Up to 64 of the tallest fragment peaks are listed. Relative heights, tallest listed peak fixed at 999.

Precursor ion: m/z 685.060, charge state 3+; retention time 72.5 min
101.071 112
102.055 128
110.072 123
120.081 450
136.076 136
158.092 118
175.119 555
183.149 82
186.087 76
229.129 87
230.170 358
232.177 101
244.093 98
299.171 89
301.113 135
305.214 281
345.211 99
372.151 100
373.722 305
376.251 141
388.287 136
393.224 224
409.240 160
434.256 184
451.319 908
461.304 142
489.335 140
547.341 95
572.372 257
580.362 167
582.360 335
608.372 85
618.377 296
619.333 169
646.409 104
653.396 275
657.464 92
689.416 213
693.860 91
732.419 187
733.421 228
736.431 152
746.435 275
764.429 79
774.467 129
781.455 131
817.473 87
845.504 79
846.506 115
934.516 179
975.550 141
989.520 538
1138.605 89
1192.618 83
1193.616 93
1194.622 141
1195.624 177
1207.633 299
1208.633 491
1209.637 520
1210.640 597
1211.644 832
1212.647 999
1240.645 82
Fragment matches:
imm(Q): 101.071
imm(E): 102.055
GAG internal: 186.087
AGD internal: 244.093
AVQ internal: 299.171
GAGD internal: 301.113
cleaved tag: 305.214
b1+: 376.251
y1+: 451.319
b2+: 489.335
y2+: 582.360
b3+: 618.377
y3+: 653.396
b4+: 689.416
b5+: 746.435
y4-NH3+: 764.429
y4+: 781.455
b6+: 817.473
b8+: 989.520
Candidates:
#1 (tmtpro)-AIEAGAGDLAVQAMK(tmtpro) [0.99]
Mods: a TMTpro tag on the N-terminus and a TMTpro tag on K15
Formula: C77[13C]14H155N19[15N]4O27S
Share of listed intensity explained: 30%
Neutral mass: 2052.158 Da
Probably co-isolated: (tmtpro)-ENALLEFAR/2 at m/z 683.88, with y1+ 175.119, y3+ 393.224, b3+ 619.333, b4+ 732.419, b5+ 845.504

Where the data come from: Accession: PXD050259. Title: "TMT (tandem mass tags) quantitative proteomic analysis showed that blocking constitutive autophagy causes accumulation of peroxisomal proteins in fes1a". Sample: Arabidopsis thaliana. Conditions of this sample: material: seedlings; medium: MS solid medium. Digestion enzyme: trypsin. The mass spectrometer used was Q Exactive HF, with HCD as the fragmentation method.